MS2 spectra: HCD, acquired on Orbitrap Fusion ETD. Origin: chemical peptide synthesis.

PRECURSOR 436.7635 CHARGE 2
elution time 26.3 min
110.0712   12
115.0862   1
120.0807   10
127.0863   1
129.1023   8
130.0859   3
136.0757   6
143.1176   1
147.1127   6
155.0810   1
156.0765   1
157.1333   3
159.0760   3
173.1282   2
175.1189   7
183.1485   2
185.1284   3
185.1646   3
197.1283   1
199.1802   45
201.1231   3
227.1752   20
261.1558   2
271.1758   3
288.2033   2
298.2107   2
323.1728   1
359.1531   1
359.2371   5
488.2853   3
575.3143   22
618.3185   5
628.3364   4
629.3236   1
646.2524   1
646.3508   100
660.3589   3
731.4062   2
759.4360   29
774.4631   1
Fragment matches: 157.1333: int. LA-CO, 159.0760: int. AS, 175.1189: y1, 185.1284: int. LA, 199.1802: a2, 227.1752: b2, 271.1758: y2-NH3, 288.2033: y2, 298.2107: b3, 359.1531: int. ASEA, 359.2371: y3, 488.2853: y4, 575.3143: y5, 628.3364: y6-H2O, 629.3236: y6-NH3, 646.3508: y6, 759.4360: y7
Match: ILASEALR
Assignment confidence: 99%
Alternative assignments: none
Modified residues: none; Formula: C38H69N11O12; Calculated mass: 871.5127 Da; Bond coverage: 7 of 7; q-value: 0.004; Observed mass: 871.512 Da